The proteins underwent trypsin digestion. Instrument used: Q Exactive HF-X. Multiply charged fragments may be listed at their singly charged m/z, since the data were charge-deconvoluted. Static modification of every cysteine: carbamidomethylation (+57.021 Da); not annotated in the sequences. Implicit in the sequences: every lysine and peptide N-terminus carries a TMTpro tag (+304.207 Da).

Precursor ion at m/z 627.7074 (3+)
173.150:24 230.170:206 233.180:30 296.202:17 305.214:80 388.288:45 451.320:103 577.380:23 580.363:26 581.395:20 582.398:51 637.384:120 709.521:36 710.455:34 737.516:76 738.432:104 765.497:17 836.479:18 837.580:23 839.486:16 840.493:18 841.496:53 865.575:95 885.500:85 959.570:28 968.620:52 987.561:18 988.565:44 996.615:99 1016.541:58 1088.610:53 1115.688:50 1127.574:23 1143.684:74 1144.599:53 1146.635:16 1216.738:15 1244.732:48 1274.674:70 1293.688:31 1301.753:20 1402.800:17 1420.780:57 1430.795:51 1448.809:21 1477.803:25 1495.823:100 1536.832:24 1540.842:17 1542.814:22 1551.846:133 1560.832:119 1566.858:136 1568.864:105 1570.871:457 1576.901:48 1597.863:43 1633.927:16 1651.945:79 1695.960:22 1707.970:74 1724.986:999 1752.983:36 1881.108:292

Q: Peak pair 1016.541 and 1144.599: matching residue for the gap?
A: Observed 128.058, residue mass 128.059, matched to glutamine (Q).

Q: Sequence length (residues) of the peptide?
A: The peptide has 8 residues.

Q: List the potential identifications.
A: KQMFTGEK 99%

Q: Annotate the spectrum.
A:
* 305.214 = whole tag
* 451.320 = y1
* 580.363 = y2
* 637.384 = y3
* 709.521 = a1
* 737.516 = b1
* 738.432 = y4
* 837.580 = a2
* 865.575 = b2
* 885.500 = y5
* 968.620 = a3
* 996.615 = b3
* 1016.541 = y6
* 1115.688 = a4
* 1127.574 = y7-NH3
* 1143.684 = b4
* 1144.599 = y7
* 1216.738 = a5
* 1244.732 = b5
* 1301.753 = b6
* 1402.800 = a7
* 1430.795 = b7
* 1881.108 = precursor